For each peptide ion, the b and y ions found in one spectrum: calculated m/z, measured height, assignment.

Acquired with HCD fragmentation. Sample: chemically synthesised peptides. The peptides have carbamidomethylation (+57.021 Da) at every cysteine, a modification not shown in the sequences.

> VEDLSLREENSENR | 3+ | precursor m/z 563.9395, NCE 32
(175.119) 2.0 = y1; (229.118) 12.0 = b2; (289.162) 6.0 = y2; (344.145) 7.0 = b3
(505.237) 2.0 = y4; (517.237) 2.0 = y8^2+; (573.779) 5.0 = y9^2+; (617.295) 22.0 = y10^2+
(619.279) 3.0 = y5; (673.837) 31.0 = y11^2+; (731.350) 100.0 = y12^2+; (748.322) 1.0 = y6
(795.871) 55.0 = y13^2+; (877.365) 2.0 = y7

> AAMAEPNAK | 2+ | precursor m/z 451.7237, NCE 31
(143.081) 24.0 = b2; (147.113) 5.0 = y1; (218.150) 11.0 = y2; (274.122) 12.0 = b3
(315.166) 4.0 = y6^2+; (332.193) 7.0 = y3; (345.159) 2.0 = b4; (380.687) 5.0 = y7^2+
(429.246) 100.0 = y4; (558.288) 20.0 = y5; (629.325) 73.0 = y6; (760.366) 34.0 = y7
(831.403) 4.0 = y8

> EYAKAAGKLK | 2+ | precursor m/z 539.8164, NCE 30
(147.113) 67.0 = y1; (260.197) 29.0 = y2; (293.113) 41.0 = b2; (358.245) 16.0 = y7^2+
(364.150) 11.0 = b3; (393.763) 45.0 = y8^2+; (445.313) 23.0 = y4; (466.764) 15.0 = b9^2+
(475.295) 47.0 = y9^2+; (492.245) 9.0 = b4; (516.350) 44.0 = y5; (563.282) 12.0 = b5
(587.388) 100.0 = y6; (715.482) 53.0 = y7; (786.520) 72.0 = y8; (819.436) 17.0 = b8
(932.520) 30.0 = b9

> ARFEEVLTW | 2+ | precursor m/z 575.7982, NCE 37
(205.097) 83.0 = y1; (228.146) 6.0 = b2; (306.145) 54.0 = y2; (375.214) 1.0 = b3
(473.753) 3.0 = b8^2+; (504.257) 15.0 = b4; (633.299) 100.0 = b5; (732.367) 82.0 = b6
(845.452) 52.0 = b7; (946.499) 14.0 = b8

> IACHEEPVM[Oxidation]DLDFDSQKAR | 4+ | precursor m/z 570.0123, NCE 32
(175.119) 23.0 = y1; (185.128) 21.0 = b2; (246.156) 15.0 = y2; (295.174) 18.0 = y5^2+
(352.688) 11.0 = y6^2+; (370.655) 12.0 = b6^2+; (374.251) 11.0 = y3; (419.182) 69.0 = b7^2+
(426.222) 40.0 = y7^2+; (482.218) 4.0 = b4; (483.736) 44.0 = y8^2+; (502.310) 11.0 = y4
(513.249) 29.0 = y13^3+; (540.278) 39.0 = y9^2+; (542.234) 3.0 = b9^2+; (589.342) 35.0 = y5
(597.791) 67.0 = y10^2+; (611.261) 18.0 = b5; (644.963) 9.0 = y16^3+; (671.309) 100.0 = y11^2+
(698.307) 13.0 = y17^3+; (704.369) 45.0 = y6; (720.843) 13.0 = y12^2+; (721.986) 15.0 = y18^3+
(740.303) 95.0 = b6; (769.369) 16.0 = y13^2+; (837.356) 16.0 = b7; (851.437) 44.0 = y7
(936.424) 23.0 = b8; (966.464) 55.0 = y8; (1079.548) 12.0 = y9; (1194.575) 11.0 = y10

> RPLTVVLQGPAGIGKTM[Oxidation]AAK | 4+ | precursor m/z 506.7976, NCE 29
(147.113) 7.0 = y1; (218.150) 4.0 = y2; (289.187) 2.0 = y3; (333.719) 8.0 = b6^2+
(354.199) 4.0 = y11^3+; (361.697) 2.0 = y7^2+; (390.261) 5.0 = b7^2+; (436.222) 2.0 = y4
(446.750) 9.0 = y9^2+; (453.587) 5.0 = y14^3+; (454.290) 2.0 = b8^2+; (468.293) 13.0 = b4
(482.268) 6.0 = y10^2+; (482.801) 2.0 = b9^2+; (530.795) 24.0 = y11^2+; (537.270) 3.0 = y5
(559.305) 79.0 = y12^2+; (567.361) 73.0 = b5; (623.335) 39.0 = y13^2+; (665.365) 4.0 = y6
(666.430) 100.0 = b6; (679.877) 24.0 = y14^2+; (722.387) 18.0 = y7; (729.411) 4.0 = y15^2+
(779.514) 20.0 = b7; (835.471) 3.0 = y8; (892.492) 8.0 = y9; (963.529) 4.0 = y10
(964.594) 2.0 = b9; (1060.582) 2.0 = y11; (1117.603) 4.0 = y12

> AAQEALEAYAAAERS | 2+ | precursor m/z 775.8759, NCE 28
(143.081) 12.0 = b2; (262.151) 9.0 = y2; (271.140) 27.0 = b3; (391.194) 11.0 = y3
(400.183) 29.0 = b4; (462.231) 25.0 = y4; (471.220) 38.0 = b5; (533.268) 33.0 = y5
(584.304) 18.0 = b6; (604.305) 46.0 = y6; (704.839) 4.0 = y13^2+; (713.346) 12.0 = b7
(723.355) 1.0 = b14^2+; (767.368) 66.0 = y7; (784.384) 12.0 = b8; (838.405) 75.0 = y8
(947.447) 5.0 = b9; (967.448) 100.0 = y9; (1018.484) 3.0 = b10; (1080.532) 70.0 = y10
(1089.521) 1.0 = b11; (1151.569) 46.0 = y11; (1280.612) 29.0 = y12; (1408.670) 2.0 = y13